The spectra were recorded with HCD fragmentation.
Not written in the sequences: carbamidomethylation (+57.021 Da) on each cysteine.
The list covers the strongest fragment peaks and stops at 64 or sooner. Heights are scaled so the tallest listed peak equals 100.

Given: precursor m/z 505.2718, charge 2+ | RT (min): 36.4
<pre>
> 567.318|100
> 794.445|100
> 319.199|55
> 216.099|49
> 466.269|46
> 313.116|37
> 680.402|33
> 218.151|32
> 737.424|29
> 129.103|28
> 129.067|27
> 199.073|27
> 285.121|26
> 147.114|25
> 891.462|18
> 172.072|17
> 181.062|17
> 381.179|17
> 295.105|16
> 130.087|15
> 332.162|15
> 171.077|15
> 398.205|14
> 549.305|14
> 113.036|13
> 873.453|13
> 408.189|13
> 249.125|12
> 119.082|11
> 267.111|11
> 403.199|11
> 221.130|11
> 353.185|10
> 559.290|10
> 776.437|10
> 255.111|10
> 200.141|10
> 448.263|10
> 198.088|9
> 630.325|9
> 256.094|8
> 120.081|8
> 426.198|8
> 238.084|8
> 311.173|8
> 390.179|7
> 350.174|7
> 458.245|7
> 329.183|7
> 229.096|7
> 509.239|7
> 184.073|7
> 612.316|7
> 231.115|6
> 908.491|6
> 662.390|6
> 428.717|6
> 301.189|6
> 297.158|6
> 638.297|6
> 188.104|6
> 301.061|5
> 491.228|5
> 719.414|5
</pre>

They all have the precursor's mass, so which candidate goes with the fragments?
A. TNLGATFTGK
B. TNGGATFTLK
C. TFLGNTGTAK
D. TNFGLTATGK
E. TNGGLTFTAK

E = TNGGLTFTAK.

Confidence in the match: very strong, 99%
Fragment assignments:
- y5, 567.318
- y8, 794.445
- y3, 319.199
- b2, 216.099
- y4, 466.269
- b4-NH3, 313.116
- y6, 680.402
- y2, 218.151
- y7, 737.424
- y1-H2O, 129.103
- b2-NH3, 199.073
- y1, 147.114
- y9-NH3, 891.462
- int. NG, 172.072
- y1-NH3, 130.087
- int. TFT-H2O, 332.162
- y5-H2O, 549.305
- int. TF, 249.125
- int. TF-CO, 221.130
- y8-H2O, 776.437
- b3-H2O, 255.111
- y2-H2O, 200.141
- y4-H2O, 448.263
- b2-H2O, 198.088
- b3-NH3, 256.094
- F immonium, 120.081
- b5-NH3, 426.198
- int. TFT, 350.174
- int. GGLT, 329.183
- int. NGG, 229.096
- int. TF-H2O, 231.115
- y9, 908.491
- y6-H2O, 662.390
- y3-H2O, 301.189
- a2, 188.104
- y7-H2O, 719.414